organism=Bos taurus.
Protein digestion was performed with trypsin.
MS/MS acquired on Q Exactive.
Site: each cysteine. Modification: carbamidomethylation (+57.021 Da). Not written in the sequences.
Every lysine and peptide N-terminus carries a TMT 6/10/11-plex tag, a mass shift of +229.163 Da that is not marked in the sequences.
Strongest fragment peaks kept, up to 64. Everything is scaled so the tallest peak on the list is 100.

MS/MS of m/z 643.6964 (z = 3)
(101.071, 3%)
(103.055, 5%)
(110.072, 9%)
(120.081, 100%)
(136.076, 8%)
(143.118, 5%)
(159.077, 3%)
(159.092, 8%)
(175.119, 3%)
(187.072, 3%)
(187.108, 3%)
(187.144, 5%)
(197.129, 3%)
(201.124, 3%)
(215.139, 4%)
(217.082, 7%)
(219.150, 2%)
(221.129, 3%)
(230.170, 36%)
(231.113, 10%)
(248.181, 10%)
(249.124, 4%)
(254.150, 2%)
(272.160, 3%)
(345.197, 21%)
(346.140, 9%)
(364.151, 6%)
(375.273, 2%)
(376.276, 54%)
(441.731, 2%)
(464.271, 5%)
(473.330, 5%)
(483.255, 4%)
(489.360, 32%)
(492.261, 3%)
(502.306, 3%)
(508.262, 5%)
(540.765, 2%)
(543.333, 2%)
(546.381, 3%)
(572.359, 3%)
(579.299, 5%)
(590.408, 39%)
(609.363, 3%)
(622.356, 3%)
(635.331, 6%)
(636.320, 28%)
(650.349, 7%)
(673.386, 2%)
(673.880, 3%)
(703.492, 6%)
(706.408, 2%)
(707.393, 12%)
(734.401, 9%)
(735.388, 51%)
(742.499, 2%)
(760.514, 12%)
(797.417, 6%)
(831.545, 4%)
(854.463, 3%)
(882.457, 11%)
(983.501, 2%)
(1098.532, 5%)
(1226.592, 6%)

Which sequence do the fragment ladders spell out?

The neutral mass calculated from the precursor m/z 643.6964 and charge 3+ is 1928.067 Da.

y ladder, starting at 19.018 for water plus a proton, read from the C-terminus:
y1 376.276: +357.258 = K(+229.16)
y2 489.360: +113.084 = L/I
y3 590.408: +101.048 = T
y4 703.492: +113.084 = L/I
y5 760.514: +57.022 = G
y6 831.545: +71.031 = A
Spacing between the final y ion and MH+: 1097.53 = a gap, left open

We read the b series from the N-terminus, starting from a proton (1.007):
b1 345.197: +344.190 = tentatively D, after taking off the terminal +229.16
b2 508.262: +163.065 = Y
b3 579.299: +71.037 = A
b4 636.320: +57.021 = G
b5 735.388: +99.068 = V
b6 882.457: +147.069 = F
b7 983.501: +101.044 = T
b8 1098.532: +115.031 = D
b ion 1226.592: +128.060 = a mass that would fit Q, or A + G

Putting the steps together: <gap 344.190>YAGVFTDAGLTLK. This is not a full sequence. L stands for leucine or isoleucine, which have the same mass.

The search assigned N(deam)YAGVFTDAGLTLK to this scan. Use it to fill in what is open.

- (tmt)-N(deam): calculated 344.190, observed 344.190
Whole peptide: calculated 1928.066 Da, measured 1928.067.

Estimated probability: 0.99
Ion assignments: Imm-F (120.081), Imm-Y (136.076), int. DA-CO (159.077), int. DA (187.072), int. LT-CO (187.144), int. LT-H2O (197.129), int. LT (215.139), int. TD (217.082), int. FT-CO (221.129), tag ion (230.170), int. FT-H2O (231.113), int. FT (249.124), int. GLT-H2O (254.150), int. GLT (272.160), b1+ (345.197), int. FTD-H2O (346.140), int. FTD (364.151), y1+ (376.276), y2+ (489.360), b2+ (508.262), b3+ (579.299), y3+ (590.408), b4+ (636.320), y4+ (703.492), a5+ (707.393), b5+ (735.388), y5-H2O+ (742.499), y5+ (760.514), y6+ (831.545), a6+ (854.463), b6+ (882.457), b7+ (983.501), b8+ (1098.532), b10+ (1226.592)